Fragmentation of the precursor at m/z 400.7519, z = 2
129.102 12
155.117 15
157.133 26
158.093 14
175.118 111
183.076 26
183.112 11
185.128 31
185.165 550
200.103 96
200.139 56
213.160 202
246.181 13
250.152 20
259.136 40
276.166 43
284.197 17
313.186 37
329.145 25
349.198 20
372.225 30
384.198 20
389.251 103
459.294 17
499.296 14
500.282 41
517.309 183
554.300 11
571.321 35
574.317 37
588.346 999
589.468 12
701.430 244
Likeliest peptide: VLAQITR
Probability: 99%
Other candidates: nothing close
Modified residues: none
Mass error: -2.9 ppm
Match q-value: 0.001
Peptide ends: one end was not made by the enzyme
Order taken from the database: none
Fragment ions: 175.12 is y1 | 276.17 is y2 | 389.25 is y3 | 517.31 is y4 | 588.35 is y5 | 701.43 is y6 | 213.16 is b2 | 284.20 is b3 | 158.09 is y1-NH3 | 372.23 is y3-NH3 | 499.30 is y4-H2O | 500.28 is y4-NH3 | 250.15 is y4-H2O++ | 571.32 is y5-NH3 | 185.17 is a2 | 157.13 is int(LA-CO) | 185.13 is int(LA) | 200.10 is int(AQ) | 313.19 is int(LAQ)

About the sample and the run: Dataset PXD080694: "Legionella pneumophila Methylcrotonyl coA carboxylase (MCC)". Species listed for the study: Legionella pneumophila subsp. pneumophila and Legionella pneumophila subsp. pneumophila str. Philadelphia 1. Experimental condition: strain: Philadelphia 1 (ATCC 33152); extract: StrepXT affinity purification, SDS-PAGE gel band. Enzyme: trypsin. Instrument = Orbitrap Exploris 240.